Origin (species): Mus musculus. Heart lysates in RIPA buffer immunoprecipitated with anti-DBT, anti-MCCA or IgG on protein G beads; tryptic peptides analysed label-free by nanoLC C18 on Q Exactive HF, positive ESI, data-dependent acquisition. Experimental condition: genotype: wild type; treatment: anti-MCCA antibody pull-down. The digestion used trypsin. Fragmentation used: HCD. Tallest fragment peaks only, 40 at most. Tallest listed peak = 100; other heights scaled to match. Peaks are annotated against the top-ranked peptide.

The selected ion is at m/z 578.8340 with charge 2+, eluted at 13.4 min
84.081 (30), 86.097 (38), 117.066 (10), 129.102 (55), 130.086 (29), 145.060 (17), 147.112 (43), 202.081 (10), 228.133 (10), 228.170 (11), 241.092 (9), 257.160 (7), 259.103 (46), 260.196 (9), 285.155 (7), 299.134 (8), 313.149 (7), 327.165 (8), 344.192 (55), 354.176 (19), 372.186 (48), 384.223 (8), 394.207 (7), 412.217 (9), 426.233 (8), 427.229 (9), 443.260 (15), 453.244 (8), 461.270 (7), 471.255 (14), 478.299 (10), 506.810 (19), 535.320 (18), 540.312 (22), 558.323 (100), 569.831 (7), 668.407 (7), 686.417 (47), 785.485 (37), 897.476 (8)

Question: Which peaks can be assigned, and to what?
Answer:
147.112 y1
260.196 y2
461.270 y5
558.323 y6
686.417 y7
785.485 y8
478.299 y10++
506.810 y11++
535.320 y12++
145.060 b2
202.081 b3
259.103 b4
372.186 b5
471.255 b6
897.476 b11
129.102 y1-H2O
130.086 y1-NH3
443.260 y5-H2O
540.312 y6-H2O
668.407 y7-H2O
241.092 b4-H2O
354.176 b5-H2O
453.244 b6-H2O
117.066 a2
344.192 a5
569.831 p-H2O++
228.133 GGL internal
228.170 VK internal
285.155 GGGL internal
299.134 PGGS internal
412.217 PGGSL internal
84.081 imm. K-NH3
86.097 imm. L/I

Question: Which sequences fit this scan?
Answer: SGGGLVKPGGSLK
Match probability: 90%
Also possible: n/a